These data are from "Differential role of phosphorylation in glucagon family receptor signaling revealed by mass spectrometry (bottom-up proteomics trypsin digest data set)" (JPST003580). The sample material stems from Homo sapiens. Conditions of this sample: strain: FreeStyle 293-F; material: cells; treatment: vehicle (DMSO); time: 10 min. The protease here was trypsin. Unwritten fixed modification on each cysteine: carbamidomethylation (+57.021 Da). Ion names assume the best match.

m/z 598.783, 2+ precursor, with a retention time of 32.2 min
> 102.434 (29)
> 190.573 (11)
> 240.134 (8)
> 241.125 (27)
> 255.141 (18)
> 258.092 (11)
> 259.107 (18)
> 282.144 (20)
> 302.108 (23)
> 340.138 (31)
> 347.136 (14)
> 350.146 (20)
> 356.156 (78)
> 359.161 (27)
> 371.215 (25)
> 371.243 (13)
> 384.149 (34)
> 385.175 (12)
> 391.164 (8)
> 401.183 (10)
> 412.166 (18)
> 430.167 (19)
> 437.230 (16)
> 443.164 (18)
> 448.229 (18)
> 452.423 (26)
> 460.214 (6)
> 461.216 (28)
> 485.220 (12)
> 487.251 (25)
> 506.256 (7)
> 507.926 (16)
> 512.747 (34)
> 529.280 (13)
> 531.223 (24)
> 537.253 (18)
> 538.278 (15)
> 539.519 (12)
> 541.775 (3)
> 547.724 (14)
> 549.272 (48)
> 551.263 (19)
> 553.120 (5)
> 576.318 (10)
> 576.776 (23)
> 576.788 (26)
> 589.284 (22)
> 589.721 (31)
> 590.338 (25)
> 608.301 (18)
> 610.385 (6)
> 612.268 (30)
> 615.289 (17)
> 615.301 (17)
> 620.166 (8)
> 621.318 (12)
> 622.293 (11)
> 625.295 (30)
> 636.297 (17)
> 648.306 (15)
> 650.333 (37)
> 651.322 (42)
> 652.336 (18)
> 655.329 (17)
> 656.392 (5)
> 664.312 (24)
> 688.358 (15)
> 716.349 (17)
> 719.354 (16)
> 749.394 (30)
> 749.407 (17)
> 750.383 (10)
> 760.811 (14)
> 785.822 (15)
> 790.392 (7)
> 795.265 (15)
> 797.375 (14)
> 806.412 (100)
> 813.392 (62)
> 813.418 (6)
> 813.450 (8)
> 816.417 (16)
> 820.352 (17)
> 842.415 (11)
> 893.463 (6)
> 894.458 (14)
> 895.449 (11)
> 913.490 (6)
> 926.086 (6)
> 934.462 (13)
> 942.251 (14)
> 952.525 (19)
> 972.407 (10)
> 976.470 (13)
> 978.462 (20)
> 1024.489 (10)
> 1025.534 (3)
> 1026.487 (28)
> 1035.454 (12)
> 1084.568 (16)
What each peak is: 448.23 -> y3 +CLR, 549.27 -> y4 +T, 650.33 -> y5 +T, 749.39 -> y6 +V, 806.41 -> y7 +G, 893.46 -> y8 +S, 1024.49 -> y9 +M, 512.75 -> y9²⁺, 391.16 -> b4, 648.31 -> b7 +GVT, 430.17 -> b5-H2O
Ranking: {"ATMSGVTTCLR": "99%"}
Formula: C47H85N15O17S2 | Calculated mass: 1195.5689 Da | Share of listed intensity explained: 17% | Neutral mass: 1195.551 Da | Order taken from the database: A1-T2, C9-R11